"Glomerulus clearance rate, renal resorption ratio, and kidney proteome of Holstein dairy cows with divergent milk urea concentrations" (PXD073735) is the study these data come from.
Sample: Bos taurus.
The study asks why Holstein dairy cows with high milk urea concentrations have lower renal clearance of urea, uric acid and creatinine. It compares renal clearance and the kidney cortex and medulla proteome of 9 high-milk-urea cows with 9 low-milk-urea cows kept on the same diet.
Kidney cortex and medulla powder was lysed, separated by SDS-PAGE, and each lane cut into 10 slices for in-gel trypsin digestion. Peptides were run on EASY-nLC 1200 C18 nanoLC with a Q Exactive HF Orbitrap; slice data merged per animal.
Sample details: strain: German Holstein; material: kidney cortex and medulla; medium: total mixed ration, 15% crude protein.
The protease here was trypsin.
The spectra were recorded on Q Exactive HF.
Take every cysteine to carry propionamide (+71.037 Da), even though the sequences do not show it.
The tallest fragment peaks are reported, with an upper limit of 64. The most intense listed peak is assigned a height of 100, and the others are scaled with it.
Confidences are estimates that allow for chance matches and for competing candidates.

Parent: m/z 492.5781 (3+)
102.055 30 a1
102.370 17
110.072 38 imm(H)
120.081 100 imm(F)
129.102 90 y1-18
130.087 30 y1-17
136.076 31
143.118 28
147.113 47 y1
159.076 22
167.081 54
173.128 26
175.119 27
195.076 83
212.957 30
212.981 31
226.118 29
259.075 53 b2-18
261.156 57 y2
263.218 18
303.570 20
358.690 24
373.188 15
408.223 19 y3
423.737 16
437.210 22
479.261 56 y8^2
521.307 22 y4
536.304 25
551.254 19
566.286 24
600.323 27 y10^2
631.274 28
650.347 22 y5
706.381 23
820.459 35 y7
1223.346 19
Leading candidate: EM[Oxidation]IEHGIELFNK, 0.99
Modifications: oxidation on M2
Chemical formula: C65H102N16O21S
Precursor error: -0.1 ppm
Share of listed intensity explained: 50%
From protein: ADP ribosylation factor guanine nucleotide exchange factor 2 (ARFGEF2, A0AAA9SU45)
Location: 639-650